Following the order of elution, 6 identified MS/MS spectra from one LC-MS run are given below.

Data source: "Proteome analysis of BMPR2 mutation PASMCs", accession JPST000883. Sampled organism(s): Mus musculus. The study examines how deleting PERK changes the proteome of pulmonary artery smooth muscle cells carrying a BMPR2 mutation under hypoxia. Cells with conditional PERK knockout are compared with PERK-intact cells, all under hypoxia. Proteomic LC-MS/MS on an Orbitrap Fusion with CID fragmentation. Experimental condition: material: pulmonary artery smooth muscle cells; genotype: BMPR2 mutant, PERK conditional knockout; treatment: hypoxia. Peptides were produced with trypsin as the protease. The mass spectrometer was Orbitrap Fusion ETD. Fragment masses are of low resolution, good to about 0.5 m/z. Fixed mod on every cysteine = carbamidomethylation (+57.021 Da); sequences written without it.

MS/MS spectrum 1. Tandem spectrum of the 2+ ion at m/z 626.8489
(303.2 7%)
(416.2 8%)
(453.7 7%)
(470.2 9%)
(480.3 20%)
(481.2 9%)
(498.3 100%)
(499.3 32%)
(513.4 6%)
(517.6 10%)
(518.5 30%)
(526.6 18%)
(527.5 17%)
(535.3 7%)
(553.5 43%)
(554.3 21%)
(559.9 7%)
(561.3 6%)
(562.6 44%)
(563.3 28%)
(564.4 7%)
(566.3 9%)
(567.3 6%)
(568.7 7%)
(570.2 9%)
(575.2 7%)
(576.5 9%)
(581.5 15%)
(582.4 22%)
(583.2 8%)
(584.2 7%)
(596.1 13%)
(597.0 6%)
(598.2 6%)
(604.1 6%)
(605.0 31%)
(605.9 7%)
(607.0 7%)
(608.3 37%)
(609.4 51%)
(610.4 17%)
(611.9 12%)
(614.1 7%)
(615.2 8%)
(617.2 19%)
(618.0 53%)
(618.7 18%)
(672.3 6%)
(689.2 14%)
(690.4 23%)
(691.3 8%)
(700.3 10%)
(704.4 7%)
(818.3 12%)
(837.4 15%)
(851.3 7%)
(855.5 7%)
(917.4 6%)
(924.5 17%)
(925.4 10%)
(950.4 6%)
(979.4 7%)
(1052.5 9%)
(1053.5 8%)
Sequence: TVQSFHHLRK (99%)
Molecular formula: C56H89N19O14
Calculated mass: 1251.6836 Da
Explained intensity: 25%
Cleavages seen: 7 of 9
Protein: Sterol-4-alpha-carboxylate 3-dehydrogenase, decarboxylating (Nsdhl, Q9R1J0)
Peak assignments:
(303.2 7%) "y2"
(416.2 8%) "none"
(453.7 7%) "none"
(470.2 9%) "none"
(480.3 20%) "none"
(481.2 9%) "none"
(498.3 100%) "none"
(499.3 32%) "none"
(513.4 6%) "none"
(517.6 10%) "none"
(518.5 30%) "none"
(526.6 18%) "none"
(527.5 17%) "none"
(535.3 7%) "none"
(553.5 43%) "y4"
(554.3 21%) "none"
(559.9 7%) "none"
(561.3 6%) "none"
(562.6 44%) "none"
(563.3 28%) "b5"
(564.4 7%) "b5 13C"
(566.3 9%) "none"
(567.3 6%) "none"
(568.7 7%) "none"
(570.2 9%) "none"
(575.2 7%) "none"
(576.5 9%) "y9^2+"
(581.5 15%) "none"
(582.4 22%) "none"
(583.2 8%) "none"
(584.2 7%) "none"
(596.1 13%) "none"
(597.0 6%) "none"
(598.2 6%) "none"
(604.1 6%) "none"
(605.0 31%) "none"
(605.9 7%) "none"
(607.0 7%) "none"
(608.3 37%) "none"
(609.4 51%) "none"
(610.4 17%) "none"
(611.9 12%) "none"
(614.1 7%) "none"
(615.2 8%) "none"
(617.2 19%) "none"
(618.0 53%) "precursor-H2O^2+"
(618.7 18%) "none"
(672.3 6%) "none"
(689.2 14%) "none"
(690.4 23%) "y5"
(691.3 8%) "y5 13C"
(700.3 10%) "b6"
(704.4 7%) "none"
(818.3 12%) "none"
(837.4 15%) "b7"
(851.3 7%) "none"
(855.5 7%) "none"
(917.4 6%) "none"
(924.5 17%) "y7"
(925.4 10%) "y7 13C"
(950.4 6%) "b8"
(979.4 7%) "none"
(1052.5 9%) "y8"
(1053.5 8%) "y8 13C"

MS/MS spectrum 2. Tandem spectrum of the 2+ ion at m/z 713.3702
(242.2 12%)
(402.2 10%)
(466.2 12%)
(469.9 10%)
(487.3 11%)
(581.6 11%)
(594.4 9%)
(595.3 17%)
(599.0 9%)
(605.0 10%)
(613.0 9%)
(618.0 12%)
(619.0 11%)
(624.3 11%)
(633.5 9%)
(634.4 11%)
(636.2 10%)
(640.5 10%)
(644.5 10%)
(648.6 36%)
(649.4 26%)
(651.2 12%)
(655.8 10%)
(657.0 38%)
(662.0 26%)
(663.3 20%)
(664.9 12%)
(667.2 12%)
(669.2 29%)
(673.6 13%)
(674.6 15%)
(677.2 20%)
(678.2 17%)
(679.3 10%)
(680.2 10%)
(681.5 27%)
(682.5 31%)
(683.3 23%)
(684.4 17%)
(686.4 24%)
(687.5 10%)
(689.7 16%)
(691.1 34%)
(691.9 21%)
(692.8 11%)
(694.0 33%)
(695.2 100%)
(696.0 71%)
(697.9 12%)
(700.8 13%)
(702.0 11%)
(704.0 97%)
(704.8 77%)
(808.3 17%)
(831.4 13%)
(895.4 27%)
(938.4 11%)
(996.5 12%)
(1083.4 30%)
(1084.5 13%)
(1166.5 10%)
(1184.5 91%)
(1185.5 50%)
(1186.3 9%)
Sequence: LKTSTSNVEQYR (99%)
Molecular formula: C60H100N18O22
Calculated mass: 1424.7260 Da
Explained intensity: 32%
Cleavages seen: 8 of 11
Protein: Nucleoprotein TPR (Tpr, F6ZDS4)
Peak assignments:
(242.2 12%) "b2"
(402.2 10%) "a4"
(466.2 12%) "y3"
(469.9 10%) "none"
(487.3 11%) "none"
(581.6 11%) "none"
(594.4 9%) "none"
(595.3 17%) "y4"
(599.0 9%) "none"
(605.0 10%) "none"
(613.0 9%) "none"
(618.0 12%) "none"
(619.0 11%) "none"
(624.3 11%) "none"
(633.5 9%) "none"
(634.4 11%) "none"
(636.2 10%) "none"
(640.5 10%) "none"
(644.5 10%) "none"
(648.6 36%) "none"
(649.4 26%) "none"
(651.2 12%) "none"
(655.8 10%) "none"
(657.0 38%) "y11^2+"
(662.0 26%) "none"
(663.3 20%) "none"
(664.9 12%) "none"
(667.2 12%) "none"
(669.2 29%) "none"
(673.6 13%) "none"
(674.6 15%) "none"
(677.2 20%) "none"
(678.2 17%) "none"
(679.3 10%) "none"
(680.2 10%) "none"
(681.5 27%) "none"
(682.5 31%) "none"
(683.3 23%) "none"
(684.4 17%) "none"
(686.4 24%) "none"
(687.5 10%) "none"
(689.7 16%) "none"
(691.1 34%) "none"
(691.9 21%) "none"
(692.8 11%) "none"
(694.0 33%) "none"
(695.2 100%) "none"
(696.0 71%) "none"
(697.9 12%) "none"
(700.8 13%) "none"
(702.0 11%) "none"
(704.0 97%) "precursor-H2O^2+"
(704.8 77%) "none"
(808.3 17%) "y6"
(831.4 13%) "b8"
(895.4 27%) "y7"
(938.4 11%) "none"
(996.5 12%) "y8"
(1083.4 30%) "y9"
(1084.5 13%) "y9 13C"
(1166.5 10%) "y10-H2O"
(1184.5 91%) "y10"
(1185.5 50%) "y10 13C"
(1186.3 9%) "none"

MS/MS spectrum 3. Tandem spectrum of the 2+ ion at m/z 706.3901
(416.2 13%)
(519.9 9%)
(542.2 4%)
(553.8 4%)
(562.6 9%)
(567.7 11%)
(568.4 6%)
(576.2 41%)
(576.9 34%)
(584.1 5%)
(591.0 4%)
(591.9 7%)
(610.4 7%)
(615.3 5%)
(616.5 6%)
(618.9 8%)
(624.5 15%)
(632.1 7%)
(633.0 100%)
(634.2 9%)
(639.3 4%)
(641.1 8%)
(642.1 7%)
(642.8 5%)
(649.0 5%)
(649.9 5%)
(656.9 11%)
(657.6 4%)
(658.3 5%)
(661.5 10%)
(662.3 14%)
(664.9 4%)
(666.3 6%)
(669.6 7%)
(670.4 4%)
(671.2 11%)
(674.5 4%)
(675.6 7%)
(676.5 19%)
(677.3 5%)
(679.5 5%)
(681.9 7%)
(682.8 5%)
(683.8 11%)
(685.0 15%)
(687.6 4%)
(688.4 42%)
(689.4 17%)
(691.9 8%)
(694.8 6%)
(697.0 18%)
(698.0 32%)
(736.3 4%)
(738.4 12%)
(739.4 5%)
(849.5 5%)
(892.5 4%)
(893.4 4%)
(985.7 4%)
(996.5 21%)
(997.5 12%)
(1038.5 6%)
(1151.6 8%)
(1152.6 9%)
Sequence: MKRPPKGNEILE (99%)
Molecular formula: C61H106N18O18S
Calculated mass: 1410.7653 Da
Explained intensity: 40%
Cleavages seen: 8 of 11
Protein: Sphingolipid delta(4)-desaturase DES1 (Degs1, O09005)
Peak assignments:
(416.2 13%) "b3"
(519.9 9%) "b9^2+"
(542.2 4%) "none"
(553.8 4%) "none"
(562.6 9%) "none"
(567.7 11%) "none"
(568.4 6%) "none"
(576.2 41%) "b10^2+"
(576.9 34%) "y10^2+"
(584.1 5%) "none"
(591.0 4%) "none"
(591.9 7%) "none"
(610.4 7%) "b5"
(615.3 5%) "none"
(616.5 6%) "none"
(618.9 8%) "none"
(624.5 15%) "none"
(632.1 7%) "none"
(633.0 100%) "b11^2+"
(634.2 9%) "none"
(639.3 4%) "none"
(641.1 8%) "y11^2+"
(642.1 7%) "none"
(642.8 5%) "none"
(649.0 5%) "none"
(649.9 5%) "none"
(656.9 11%) "none"
(657.6 4%) "none"
(658.3 5%) "none"
(661.5 10%) "none"
(662.3 14%) "none"
(664.9 4%) "none"
(666.3 6%) "none"
(669.6 7%) "none"
(670.4 4%) "none"
(671.2 11%) "none"
(674.5 4%) "none"
(675.6 7%) "none"
(676.5 19%) "none"
(677.3 5%) "none"
(679.5 5%) "none"
(681.9 7%) "none"
(682.8 5%) "none"
(683.8 11%) "none"
(685.0 15%) "none"
(687.6 4%) "none"
(688.4 42%) "none"
(689.4 17%) "none"
(691.9 8%) "none"
(694.8 6%) "none"
(697.0 18%) "none"
(698.0 32%) "none"
(736.3 4%) "none"
(738.4 12%) "b6"
(739.4 5%) "b6 13C"
(849.5 5%) "none"
(892.5 4%) "b8-NH3"
(893.4 4%) "none"
(985.7 4%) "none"
(996.5 21%) "y9"
(997.5 12%) "y9 13C"
(1038.5 6%) "b9"
(1151.6 8%) "b10"
(1152.6 9%) "y10"

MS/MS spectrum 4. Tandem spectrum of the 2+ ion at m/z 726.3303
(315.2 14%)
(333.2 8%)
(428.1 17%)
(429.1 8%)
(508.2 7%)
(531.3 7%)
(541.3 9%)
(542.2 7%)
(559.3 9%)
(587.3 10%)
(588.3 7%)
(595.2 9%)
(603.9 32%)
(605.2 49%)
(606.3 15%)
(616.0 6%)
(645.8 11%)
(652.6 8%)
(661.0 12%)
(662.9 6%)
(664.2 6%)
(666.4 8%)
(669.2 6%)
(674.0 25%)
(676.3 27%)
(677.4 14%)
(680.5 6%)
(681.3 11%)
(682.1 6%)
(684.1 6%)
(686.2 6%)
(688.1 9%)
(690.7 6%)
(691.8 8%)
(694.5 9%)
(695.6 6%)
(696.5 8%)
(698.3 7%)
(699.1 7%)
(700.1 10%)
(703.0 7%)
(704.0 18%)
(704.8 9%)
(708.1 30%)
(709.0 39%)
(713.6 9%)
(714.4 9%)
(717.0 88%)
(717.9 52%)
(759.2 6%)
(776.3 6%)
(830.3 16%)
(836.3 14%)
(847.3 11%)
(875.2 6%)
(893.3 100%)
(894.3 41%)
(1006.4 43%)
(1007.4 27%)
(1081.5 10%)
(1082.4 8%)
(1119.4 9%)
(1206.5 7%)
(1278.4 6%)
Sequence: M[+15.9949]WRDCPSGLSAR (95%)
Molecular formula: C59H94N20O19S2
Calculated mass: 1450.6446 Da
Explained intensity: 32%
Cleavages seen: 4 of 11
Protein: Ciliated left-right organizer metallopeptidase (Cirop, A0A286YEC0)
Peak assignments:
(315.2 14%) "y3-H2O"
(333.2 8%) "y3"
(428.1 17%) "none"
(429.1 8%) "none"
(508.2 7%) "none"
(531.3 7%) "none"
(541.3 9%) "none"
(542.2 7%) "none"
(559.3 9%) "none"
(587.3 10%) "b4-H2O"
(588.3 7%) "none"
(595.2 9%) "none"
(603.9 32%) "b10^2+"
(605.2 49%) "b4"
(606.3 15%) "b4 13C"
(616.0 6%) "none"
(645.8 11%) "none"
(652.6 8%) "none"
(661.0 12%) "none"
(662.9 6%) "none"
(664.2 6%) "none"
(666.4 8%) "none"
(669.2 6%) "none"
(674.0 25%) "none"
(676.3 27%) "none"
(677.4 14%) "none"
(680.5 6%) "none"
(681.3 11%) "none"
(682.1 6%) "none"
(684.1 6%) "none"
(686.2 6%) "none"
(688.1 9%) "none"
(690.7 6%) "none"
(691.8 8%) "none"
(694.5 9%) "none"
(695.6 6%) "none"
(696.5 8%) "none"
(698.3 7%) "none"
(699.1 7%) "none"
(700.1 10%) "none"
(703.0 7%) "none"
(704.0 18%) "none"
(704.8 9%) "none"
(708.1 30%) "none"
(709.0 39%) "none"
(713.6 9%) "none"
(714.4 9%) "none"
(717.0 88%) "precursor-H2O^2+"
(717.9 52%) "none"
(759.2 6%) "none"
(776.3 6%) "none"
(830.3 16%) "y8-NH3"
(836.3 14%) "none"
(847.3 11%) "y8"
(875.2 6%) "none"
(893.3 100%) "none"
(894.3 41%) "none"
(1006.4 43%) "b8"
(1007.4 27%) "b8 13C"
(1081.5 10%) "none"
(1082.4 8%) "none"
(1119.4 9%) "b9"
(1206.5 7%) "b10"
(1278.4 6%) "none"

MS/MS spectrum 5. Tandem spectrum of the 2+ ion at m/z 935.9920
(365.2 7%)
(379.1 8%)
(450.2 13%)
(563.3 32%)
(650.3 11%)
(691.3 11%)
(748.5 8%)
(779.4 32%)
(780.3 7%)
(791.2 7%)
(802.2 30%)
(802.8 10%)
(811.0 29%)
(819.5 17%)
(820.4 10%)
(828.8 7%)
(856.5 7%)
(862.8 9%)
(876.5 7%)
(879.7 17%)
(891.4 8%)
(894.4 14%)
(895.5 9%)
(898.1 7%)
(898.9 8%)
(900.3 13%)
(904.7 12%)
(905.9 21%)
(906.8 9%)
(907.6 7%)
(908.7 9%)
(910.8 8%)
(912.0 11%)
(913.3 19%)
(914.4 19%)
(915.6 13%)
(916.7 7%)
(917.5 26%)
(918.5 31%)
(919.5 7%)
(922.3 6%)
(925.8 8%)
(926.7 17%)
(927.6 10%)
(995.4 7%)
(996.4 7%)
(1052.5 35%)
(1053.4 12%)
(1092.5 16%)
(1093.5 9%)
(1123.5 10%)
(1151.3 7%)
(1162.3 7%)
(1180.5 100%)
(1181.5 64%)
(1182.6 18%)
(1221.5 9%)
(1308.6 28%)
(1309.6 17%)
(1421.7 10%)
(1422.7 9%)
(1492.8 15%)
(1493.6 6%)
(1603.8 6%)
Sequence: LHQALKGAGTDEFTLNR (99%)
Molecular formula: C81H131N25O26
Calculated mass: 1869.9697 Da
Explained intensity: 60%
Cleavages seen: 12 of 16
Protein: Annexin A3 (Anxa3, O35639)
Peak assignments:
(365.2 7%) "none"
(379.1 8%) "b3"
(450.2 13%) "b4"
(563.3 32%) "b5"
(650.3 11%) "y5"
(691.3 11%) "b6"
(748.5 8%) "b7"
(779.4 32%) "y6"
(780.3 7%) "y6 13C"
(791.2 7%) "none"
(802.2 30%) "none"
(802.8 10%) "none"
(811.0 29%) "y15^2+"
(819.5 17%) "b8"
(820.4 10%) "b8 13C"
(828.8 7%) "none"
(856.5 7%) "none"
(862.8 9%) "none"
(876.5 7%) "b9"
(879.7 17%) "y16^2+"
(891.4 8%) "none"
(894.4 14%) "y7"
(895.5 9%) "y7 13C"
(898.1 7%) "none"
(898.9 8%) "none"
(900.3 13%) "none"
(904.7 12%) "none"
(905.9 21%) "none"
(906.8 9%) "none"
(907.6 7%) "none"
(908.7 9%) "none"
(910.8 8%) "none"
(912.0 11%) "none"
(913.3 19%) "none"
(914.4 19%) "none"
(915.6 13%) "none"
(916.7 7%) "none"
(917.5 26%) "none"
(918.5 31%) "none"
(919.5 7%) "none"
(922.3 6%) "none"
(925.8 8%) "none"
(926.7 17%) "none"
(927.6 10%) "none"
(995.4 7%) "y8"
(996.4 7%) "none"
(1052.5 35%) "y9"
(1053.4 12%) "y9 13C"
(1092.5 16%) "b11"
(1093.5 9%) "b11 13C"
(1123.5 10%) "y10"
(1151.3 7%) "none"
(1162.3 7%) "none"
(1180.5 100%) "y11"
(1181.5 64%) "y11 13C"
(1182.6 18%) "none"
(1221.5 9%) "b12"
(1308.6 28%) "y12"
(1309.6 17%) "y12 13C"
(1421.7 10%) "y13"
(1422.7 9%) "y13 13C"
(1492.8 15%) "y14"
(1493.6 6%) "y14 13C"
(1603.8 6%) "y15-NH3"

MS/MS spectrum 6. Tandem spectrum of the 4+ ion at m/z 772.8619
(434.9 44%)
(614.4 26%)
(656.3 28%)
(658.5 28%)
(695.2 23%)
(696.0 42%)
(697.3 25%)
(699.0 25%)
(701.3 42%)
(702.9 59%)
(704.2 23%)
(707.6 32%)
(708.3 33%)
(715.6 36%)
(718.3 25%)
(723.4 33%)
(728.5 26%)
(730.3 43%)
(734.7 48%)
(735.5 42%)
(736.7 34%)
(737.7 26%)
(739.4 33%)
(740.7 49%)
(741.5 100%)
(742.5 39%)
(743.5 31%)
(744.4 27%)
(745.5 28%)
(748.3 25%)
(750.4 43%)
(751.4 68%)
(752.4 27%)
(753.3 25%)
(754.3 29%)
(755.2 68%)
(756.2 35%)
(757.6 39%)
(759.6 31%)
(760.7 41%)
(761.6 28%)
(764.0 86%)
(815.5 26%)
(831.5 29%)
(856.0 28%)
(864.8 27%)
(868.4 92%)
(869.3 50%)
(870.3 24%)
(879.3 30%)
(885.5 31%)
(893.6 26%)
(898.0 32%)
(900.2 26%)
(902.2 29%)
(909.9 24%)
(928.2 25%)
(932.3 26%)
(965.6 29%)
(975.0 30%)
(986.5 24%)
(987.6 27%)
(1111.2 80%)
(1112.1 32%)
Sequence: GETLRTELPQKEVFSSSDTDPDMAFCK (90%)
Molecular formula: C131H206N34O48S2
Calculated mass: 3087.4165 Da
Explained intensity: 22%
Cleavages seen: 7 of 26
Protein: Multifunctional procollagen lysine hydroxylase and glycosyltransferase LH3 (Plod3, Q9R0E1)
Peak assignments:
(434.9 44%) "none"
(614.4 26%) "none"
(656.3 28%) "y5"
(658.5 28%) "b6"
(695.2 23%) "none"
(696.0 42%) "none"
(697.3 25%) "none"
(699.0 25%) "none"
(701.3 42%) "none"
(702.9 59%) "b19^3+"
(704.2 23%) "none"
(707.6 32%) "none"
(708.3 33%) "none"
(715.6 36%) "none"
(718.3 25%) "none"
(723.4 33%) "none"
(728.5 26%) "none"
(730.3 43%) "none"
(734.7 48%) "none"
(735.5 42%) "none"
(736.7 34%) "none"
(737.7 26%) "none"
(739.4 33%) "none"
(740.7 49%) "none"
(741.5 100%) "b13^2+"
(742.5 39%) "none"
(743.5 31%) "none"
(744.4 27%) "none"
(745.5 28%) "none"
(748.3 25%) "none"
(750.4 43%) "none"
(751.4 68%) "none"
(752.4 27%) "none"
(753.3 25%) "none"
(754.3 29%) "y6-NH3"
(755.2 68%) "none"
(756.2 35%) "none"
(757.6 39%) "none"
(759.6 31%) "none"
(760.7 41%) "none"
(761.6 28%) "none"
(764.0 86%) "none"
(815.5 26%) "none"
(831.5 29%) "none"
(856.0 28%) "none"
(864.8 27%) "none"
(868.4 92%) "y7"
(869.3 50%) "y7 13C"
(870.3 24%) "none"
(879.3 30%) "b24^3+"
(885.5 31%) "none"
(893.6 26%) "none"
(898.0 32%) "none"
(900.2 26%) "none"
(902.2 29%) "b16^2+"
(909.9 24%) "none"
(928.2 25%) "none"
(932.3 26%) "none"
(965.6 29%) "none"
(975.0 30%) "none"
(986.5 24%) "none"
(987.6 27%) "none"
(1111.2 80%) "b20^2+"
(1112.1 32%) "none"